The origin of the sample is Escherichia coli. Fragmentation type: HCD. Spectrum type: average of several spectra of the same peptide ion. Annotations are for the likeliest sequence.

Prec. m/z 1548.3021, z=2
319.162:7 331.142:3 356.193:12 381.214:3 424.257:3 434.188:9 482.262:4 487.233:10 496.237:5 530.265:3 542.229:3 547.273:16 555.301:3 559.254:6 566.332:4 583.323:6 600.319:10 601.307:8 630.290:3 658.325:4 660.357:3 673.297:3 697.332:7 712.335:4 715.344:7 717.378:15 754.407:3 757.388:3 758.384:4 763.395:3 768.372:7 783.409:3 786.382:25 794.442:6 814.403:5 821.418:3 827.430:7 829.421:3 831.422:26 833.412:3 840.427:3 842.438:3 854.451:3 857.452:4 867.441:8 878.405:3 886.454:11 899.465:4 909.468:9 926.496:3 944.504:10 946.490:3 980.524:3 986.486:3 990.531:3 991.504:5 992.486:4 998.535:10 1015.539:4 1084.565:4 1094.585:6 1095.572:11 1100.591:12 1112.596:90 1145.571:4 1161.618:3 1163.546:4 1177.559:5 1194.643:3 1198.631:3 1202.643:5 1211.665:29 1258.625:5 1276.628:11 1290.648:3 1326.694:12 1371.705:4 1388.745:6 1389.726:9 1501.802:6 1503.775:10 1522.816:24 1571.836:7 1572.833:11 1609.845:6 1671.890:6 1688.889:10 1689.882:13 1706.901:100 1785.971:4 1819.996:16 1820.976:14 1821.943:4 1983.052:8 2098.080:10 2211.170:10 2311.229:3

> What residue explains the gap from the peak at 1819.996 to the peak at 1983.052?
Subtraction gives 163.056, which matches the residue mass of tyrosine (Y) (163.063).

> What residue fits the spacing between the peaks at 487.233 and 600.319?
The distance between the peaks is 113.086, which fits the residue mass of leucine or isoleucine (L/I), 113.084.

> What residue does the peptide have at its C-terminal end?
Lysine, symbol K.

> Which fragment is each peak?
ion	m/z
y3 +DGK	319.162
y4 +D	434.188
y5 +L	547.273
y6 +I	660.357
y7 +G	717.378
y8 +N	831.422
y9 +I	944.504
y10 +A	1015.539
y11 +P	1112.596
y12 +V	1211.665
y13 +D	1326.694
y15 +PV	1522.816
y16 +S	1609.845
y17 +P	1706.901
y18 +L	1819.996
y19 +Y	1983.052
y20 +D	2098.080
y21 +I	2211.170
b4	356.193
b5 +M	487.233
b6 +L	600.319
b7 +D	715.344
b8 +A	786.382
b10 +VI	998.535
b12 +DY	1276.628
y8-NH3	814.403
y9-H2O	926.496
y11-H2O	1094.585
y12-NH3	1194.643
y17-H2O	1688.889
y17-NH3	1689.882
b7-H2O	697.332
b8-H2O	768.372
b9-H2O	867.441
b10-H2O	980.524
b12-H2O	1258.625
b13-H2O	1371.705
a8	758.384
int QAM	331.142
int PSPV	381.214
int PSPVD	496.237
int PAINGI	566.332
y18 M+1	1820.976

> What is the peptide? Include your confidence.
GVQAMLDAVIDYLPSPVDVPAINGILDDGK (confidence 99%)

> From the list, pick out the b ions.
b4, b5, b6, b7, b8, b10 and b12.

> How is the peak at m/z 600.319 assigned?
Ion: b6. m/z: 600.319. Corresponds to the first 6 residues (GVQAML), charge 1+.